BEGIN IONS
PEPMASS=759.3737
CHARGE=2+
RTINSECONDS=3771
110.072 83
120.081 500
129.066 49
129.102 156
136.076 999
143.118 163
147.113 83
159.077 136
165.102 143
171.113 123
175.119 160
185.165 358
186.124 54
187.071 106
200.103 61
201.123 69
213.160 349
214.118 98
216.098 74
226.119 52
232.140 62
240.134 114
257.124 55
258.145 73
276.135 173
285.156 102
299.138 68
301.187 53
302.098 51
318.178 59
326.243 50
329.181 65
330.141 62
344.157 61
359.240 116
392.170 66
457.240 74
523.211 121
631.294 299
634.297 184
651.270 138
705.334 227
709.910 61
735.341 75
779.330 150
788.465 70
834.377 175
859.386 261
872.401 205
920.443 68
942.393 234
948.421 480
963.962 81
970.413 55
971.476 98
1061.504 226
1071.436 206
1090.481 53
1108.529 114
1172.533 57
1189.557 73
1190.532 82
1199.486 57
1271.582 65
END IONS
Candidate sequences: {"LSGAQINEAGCDLAR": "confident"}
Chemical formula: C61H104N20O23S; Precursor mass error: +1.6 ppm; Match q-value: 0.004; Measured neutral mass: 1516.733 Da
Ion assignments: 175.119 = y1+, 201.123 = b2+, 216.098 = int. SGA, 240.134 = b3-H2O+, 257.124 = int. GAQ, 258.145 = b3+, 301.187 = a4+, 329.181 = b4+, 344.157 = int. SGAQ, 359.240 = y3+, 457.240 = b5+, 634.297 = y6+, 705.334 = y7+, 834.377 = y8+, 948.421 = y9+, 1061.504 = y10+, 1172.533 = y11-NH3+, 1189.557 = y11+

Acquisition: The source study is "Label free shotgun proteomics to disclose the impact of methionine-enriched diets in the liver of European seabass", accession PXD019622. Material from Dicentrarchus labrax was analysed. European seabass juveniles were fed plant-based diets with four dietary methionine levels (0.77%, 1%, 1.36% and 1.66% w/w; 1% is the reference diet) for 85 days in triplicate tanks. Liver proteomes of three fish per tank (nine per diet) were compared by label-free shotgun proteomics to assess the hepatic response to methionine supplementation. Sample details: material: liver; time: 85 days of feeding. Proteins were digested with trypsin. The instrument in this experiment was Q Exactive.